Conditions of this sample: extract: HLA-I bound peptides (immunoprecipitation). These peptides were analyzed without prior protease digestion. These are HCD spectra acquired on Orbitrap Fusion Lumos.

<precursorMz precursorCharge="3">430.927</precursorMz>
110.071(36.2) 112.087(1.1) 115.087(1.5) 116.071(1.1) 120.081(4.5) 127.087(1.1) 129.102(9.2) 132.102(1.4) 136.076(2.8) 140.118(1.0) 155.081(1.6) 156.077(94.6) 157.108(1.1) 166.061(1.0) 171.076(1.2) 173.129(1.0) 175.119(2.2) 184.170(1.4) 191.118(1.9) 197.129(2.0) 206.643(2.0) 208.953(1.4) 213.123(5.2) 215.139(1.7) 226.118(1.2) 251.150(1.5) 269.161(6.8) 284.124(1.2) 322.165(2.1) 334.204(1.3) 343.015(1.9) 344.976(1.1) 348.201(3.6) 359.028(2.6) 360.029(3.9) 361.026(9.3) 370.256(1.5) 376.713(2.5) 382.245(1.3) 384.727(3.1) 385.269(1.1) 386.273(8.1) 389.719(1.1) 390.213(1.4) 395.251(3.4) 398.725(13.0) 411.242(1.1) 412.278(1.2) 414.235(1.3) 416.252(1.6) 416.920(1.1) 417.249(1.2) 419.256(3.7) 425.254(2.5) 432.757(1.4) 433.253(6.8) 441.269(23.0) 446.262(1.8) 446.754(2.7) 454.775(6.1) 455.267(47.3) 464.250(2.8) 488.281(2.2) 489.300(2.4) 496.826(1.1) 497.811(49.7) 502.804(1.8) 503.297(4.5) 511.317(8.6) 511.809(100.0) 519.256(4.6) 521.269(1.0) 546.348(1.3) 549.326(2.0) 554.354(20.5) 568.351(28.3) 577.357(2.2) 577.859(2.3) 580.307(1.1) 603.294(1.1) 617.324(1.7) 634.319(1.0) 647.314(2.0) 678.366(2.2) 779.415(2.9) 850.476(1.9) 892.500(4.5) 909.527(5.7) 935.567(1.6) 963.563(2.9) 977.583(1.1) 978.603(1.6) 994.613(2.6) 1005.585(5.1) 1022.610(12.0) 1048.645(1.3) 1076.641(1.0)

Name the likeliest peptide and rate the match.
RVRPGETLLIH - 99%

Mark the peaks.
- immonium H, 110.07
- immonium R-NH3, 112.09
- b2-NH3++, 120.08
- internal PG-CO, 127.09
- internal PG, 155.08
- y1, 156.08
- internal TL-H2O, 197.13
- b3++, 206.64
- internal TL, 215.14
- y2-H2O, 251.15
- y2, 269.16
- internal PGE, 284.12
- b6++, 348.20
- y3, 382.25
- b7-H2O++, 389.72
- b7-NH3++, 390.21
- b3-NH3, 395.25
- b7++, 398.73
- b3, 412.28
- parent-NH3+++, 425.25
- b8-H2O++, 446.26
- b8-NH3++, 446.75
- b8++, 455.27
- b9-H2O++, 502.80
- b9-NH3++, 503.30
- b9++, 511.81
- b5-NH3, 549.33
- b10++, 568.35
- b6-NH3, 678.37
- b7-NH3, 779.42
- b8-NH3, 892.50
- b8, 909.53
- a9, 994.61
- b9-NH3, 1005.59
- b9, 1022.61

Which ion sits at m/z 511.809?
m/z 511.809 corresponds to b9++, i.e. the first 9 residues (RVRPGETLL), charge 2+.